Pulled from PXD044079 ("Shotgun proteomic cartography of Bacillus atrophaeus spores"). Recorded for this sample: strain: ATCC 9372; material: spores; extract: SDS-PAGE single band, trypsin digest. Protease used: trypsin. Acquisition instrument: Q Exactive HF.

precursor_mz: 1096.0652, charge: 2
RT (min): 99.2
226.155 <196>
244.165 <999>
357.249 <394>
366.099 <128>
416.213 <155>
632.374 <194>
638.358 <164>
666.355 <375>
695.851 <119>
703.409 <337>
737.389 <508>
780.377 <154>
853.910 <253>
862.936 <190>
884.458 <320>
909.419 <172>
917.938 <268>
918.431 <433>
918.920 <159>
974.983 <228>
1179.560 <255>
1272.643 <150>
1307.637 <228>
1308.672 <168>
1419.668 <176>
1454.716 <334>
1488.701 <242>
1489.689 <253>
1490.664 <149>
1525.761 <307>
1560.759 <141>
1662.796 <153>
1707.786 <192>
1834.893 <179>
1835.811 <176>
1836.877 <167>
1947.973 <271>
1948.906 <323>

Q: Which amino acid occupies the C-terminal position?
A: K = lysine.

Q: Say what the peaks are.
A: y2 at 244.165, y3 at 357.249, y5 at 632.374, y6 at 703.409, y10 at 1179.560, y12 at 1454.716, y13 at 1525.761, b4 at 416.213, b6 at 666.355, b7 at 737.389, b8 at 884.458, b11 at 1272.643, b13 at 1488.701, b14^2+ at 780.377, b15^2+ at 853.910, b16 at 1834.893, b16^2+ at 917.938, b17 at 1947.973, y2-H2O at 226.155, b16-NH3^2+ at 909.419, a6 at 638.358

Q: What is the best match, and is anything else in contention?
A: LSQSLHAFKEMTDAFQLPK, secure

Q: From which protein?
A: Oligoendopeptidase F (BATR1942_14395, A0ABN3ZHZ2), residues 32 to 50.

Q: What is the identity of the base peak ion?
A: m/z 244.165, ion y2, the last 2 residues (PK), charge 1+.

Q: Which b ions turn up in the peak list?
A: b4, b6, b7, b8, b11, b13, b14, b15, b16 and b17.